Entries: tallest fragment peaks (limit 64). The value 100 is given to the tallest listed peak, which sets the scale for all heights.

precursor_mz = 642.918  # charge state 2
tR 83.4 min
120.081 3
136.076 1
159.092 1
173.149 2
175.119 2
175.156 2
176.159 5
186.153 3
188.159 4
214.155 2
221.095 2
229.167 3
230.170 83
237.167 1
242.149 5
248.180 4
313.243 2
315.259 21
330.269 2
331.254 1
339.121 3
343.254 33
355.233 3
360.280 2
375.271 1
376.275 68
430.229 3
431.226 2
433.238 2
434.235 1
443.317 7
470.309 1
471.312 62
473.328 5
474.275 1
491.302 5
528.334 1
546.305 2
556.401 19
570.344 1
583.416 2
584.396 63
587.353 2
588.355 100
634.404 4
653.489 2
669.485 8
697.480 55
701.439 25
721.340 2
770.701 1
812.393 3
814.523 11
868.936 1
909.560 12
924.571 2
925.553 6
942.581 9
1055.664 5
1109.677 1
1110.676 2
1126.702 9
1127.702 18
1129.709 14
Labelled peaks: 376.275 y1 +K(tmt), 491.302 y2 +D, 588.355 y3 +P, 701.439 y4 +L, 814.523 y5 +L, 942.581 y6 +Q, 343.254 b1 +(tmt)-L, 471.312 b2 +Q, 584.396 b3 +L, 697.480 b4 +L, 909.560 b6 +PD, 474.275 y2-NH3, 570.344 y3-H2O, 924.571 y6-H2O, 925.553 y6-NH3, 315.259 a1, 443.317 a2, 556.401 a3, 669.485 a4, 634.404 precursor-NH3(2+), 214.155 QL-CO internal, 242.149 QL internal, 355.233 QLL internal, 230.170 cleaved tag
Call: (tmt)-LQLLPDK(tmt)
Estimated confidence: near certain
Chemical formula: C54[13C]8H107N11[15N]2O15 | Theoretical neutral mass: 1283.8219 Da | Intensity explained: 83% | Cleavages seen: 6 of 6 | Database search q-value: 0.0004 | Species: Drosophila melanogaster | Precursor neutral mass: 1283.821 Da

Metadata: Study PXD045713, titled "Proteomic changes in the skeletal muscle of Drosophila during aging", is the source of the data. Sample source (organism): Drosophila melanogaster. The sample: run type: fraction series; strain: w1118; material: thorax (skeletal muscle), male; mixed conditions: age 1 week and 8 weeks; fraction: 8. Protease for the digest: trypsin. Fragmentation was carried out by HCD, with Orbitrap Fusion as the instrument.